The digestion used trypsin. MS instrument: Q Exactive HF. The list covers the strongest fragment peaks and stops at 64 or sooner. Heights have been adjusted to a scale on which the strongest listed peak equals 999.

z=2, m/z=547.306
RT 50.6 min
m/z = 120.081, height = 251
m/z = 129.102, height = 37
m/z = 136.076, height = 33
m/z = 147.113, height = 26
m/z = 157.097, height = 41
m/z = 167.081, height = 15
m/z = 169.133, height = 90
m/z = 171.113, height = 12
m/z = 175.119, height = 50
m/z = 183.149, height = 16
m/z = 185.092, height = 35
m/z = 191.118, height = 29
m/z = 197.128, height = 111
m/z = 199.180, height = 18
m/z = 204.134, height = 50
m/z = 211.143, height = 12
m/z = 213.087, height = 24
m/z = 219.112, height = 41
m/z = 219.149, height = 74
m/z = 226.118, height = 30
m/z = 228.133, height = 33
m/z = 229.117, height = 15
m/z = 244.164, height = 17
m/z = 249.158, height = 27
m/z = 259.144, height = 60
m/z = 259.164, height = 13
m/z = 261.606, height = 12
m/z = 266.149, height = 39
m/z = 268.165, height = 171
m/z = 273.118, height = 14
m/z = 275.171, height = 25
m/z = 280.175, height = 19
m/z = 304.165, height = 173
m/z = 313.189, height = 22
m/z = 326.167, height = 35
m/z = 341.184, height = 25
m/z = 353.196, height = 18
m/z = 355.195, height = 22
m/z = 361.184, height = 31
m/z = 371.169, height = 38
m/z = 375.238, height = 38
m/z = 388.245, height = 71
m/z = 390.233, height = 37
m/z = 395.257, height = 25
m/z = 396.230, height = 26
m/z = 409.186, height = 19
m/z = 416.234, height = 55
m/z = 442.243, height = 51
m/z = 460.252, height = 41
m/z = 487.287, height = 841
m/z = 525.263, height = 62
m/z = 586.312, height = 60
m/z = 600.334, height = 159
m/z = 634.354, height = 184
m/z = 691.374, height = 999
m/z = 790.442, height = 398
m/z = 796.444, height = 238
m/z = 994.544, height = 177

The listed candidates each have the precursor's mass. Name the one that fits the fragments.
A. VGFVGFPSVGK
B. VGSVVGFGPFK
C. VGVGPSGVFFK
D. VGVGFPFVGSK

VGFVGFPSVGK, option A.

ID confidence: confident
Annotated peaks: y7 (691.37) | y5 (487.29) | y8 (790.44) | Imm-F (120.08) | y6 (634.35) | y10 (994.54) | b3 (304.17) | b5-18 (442.24) | y2 (204.13) | b2 (157.10) | b5 (460.25) | a2 (129.10) | y4 (390.23) | internal-PS (185.09) | internal-GFVG (361.18) | y1 (147.11) | internal-PSVG (341.18) | internal-PS-18 (167.08)